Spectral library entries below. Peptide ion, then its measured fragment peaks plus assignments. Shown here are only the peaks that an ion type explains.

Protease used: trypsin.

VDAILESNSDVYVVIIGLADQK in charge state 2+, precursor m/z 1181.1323
215.10, 21 "b(2)+"
258.14, 14 "a(3)+"
286.14, 60 "b(3)+"
300.16, 16 "internal-DAI"
371.23, 26 "a(4)+"
399.23, 25 "b(4)+"
413.24, 18 "internal-DAIL"
461.24, 18 "y(4)+"
631.34, 100 "y(6)+"
744.43, 55 "y(7)+"
857.51, 43 "y(8)+"
956.57, 21 "y(9)+"
1055.65, 21 "y(10)+"
1218.71, 58 "y(11)+"
1720.92, 18 "y(16)+"
1849.95, 26 "y(17)+"
Match probability: 99%